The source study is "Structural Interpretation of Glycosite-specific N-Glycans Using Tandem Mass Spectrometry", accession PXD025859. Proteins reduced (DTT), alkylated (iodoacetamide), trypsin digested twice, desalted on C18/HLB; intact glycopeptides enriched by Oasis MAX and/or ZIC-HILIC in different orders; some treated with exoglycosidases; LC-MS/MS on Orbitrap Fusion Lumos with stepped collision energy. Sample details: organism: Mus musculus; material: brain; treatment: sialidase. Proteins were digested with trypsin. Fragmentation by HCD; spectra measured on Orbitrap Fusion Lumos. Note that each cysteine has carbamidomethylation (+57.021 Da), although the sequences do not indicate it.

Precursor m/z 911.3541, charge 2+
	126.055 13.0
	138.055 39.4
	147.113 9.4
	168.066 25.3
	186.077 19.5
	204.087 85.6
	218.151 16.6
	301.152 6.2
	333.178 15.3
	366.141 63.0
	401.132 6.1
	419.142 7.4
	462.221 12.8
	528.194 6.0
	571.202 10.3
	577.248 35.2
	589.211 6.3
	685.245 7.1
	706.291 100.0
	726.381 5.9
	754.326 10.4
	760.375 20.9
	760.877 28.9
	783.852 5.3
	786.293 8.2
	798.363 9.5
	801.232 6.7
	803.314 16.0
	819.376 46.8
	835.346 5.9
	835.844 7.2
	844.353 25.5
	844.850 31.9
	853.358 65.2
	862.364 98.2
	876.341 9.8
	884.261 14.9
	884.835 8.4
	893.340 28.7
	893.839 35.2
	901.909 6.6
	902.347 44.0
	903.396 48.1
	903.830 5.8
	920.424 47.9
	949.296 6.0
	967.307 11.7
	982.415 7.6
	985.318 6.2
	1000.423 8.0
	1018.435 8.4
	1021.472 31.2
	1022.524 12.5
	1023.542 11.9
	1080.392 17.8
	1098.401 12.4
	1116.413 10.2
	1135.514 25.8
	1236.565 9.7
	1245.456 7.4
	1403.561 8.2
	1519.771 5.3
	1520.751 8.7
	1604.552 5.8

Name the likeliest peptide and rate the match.
ESSDS(+79.97)TNTTIEDEDAK
Confidence: fairly confident

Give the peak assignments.
y6 (706.291) | prec-H3PO4(2+) (862.364) | y8-NH3 (903.396) | y8 (920.424) | y7 (819.376) | prec-H2O(2+) (902.347) | y5 (577.248) | y9 (1021.472) | y10 (1135.514) | y2 (218.151) | y14(2+) (803.314) | y3 (333.178) | b8-H2O (884.261) | y4 (462.221) | b10-H2O (1098.401) | y14-H3PO4(2+) (754.326) | b10 (1116.413) | y11 (1236.565) | y1 (147.113) | b10-H3PO4 (1018.435) | y12 (1403.561) | b4 (419.142) | b11 (1245.456) | b7 (801.232) | b6-H3PO4 (589.211) | b9-H2O (985.318) | b4-H2O (401.132) | b14 (1604.552)

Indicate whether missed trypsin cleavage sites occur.
Zero.

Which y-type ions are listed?
y1, y2, y3, y4, y5, y6, y7, y8, y9, y10, y11, y12 and y14.

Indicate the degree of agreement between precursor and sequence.
The error is +5.5 ppm relative to the theoretical m/z of 911.3491.

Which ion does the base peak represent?
m/z 706.291 is assigned as y6, that is, the last 6 residues (EDEDAK), charge 1+.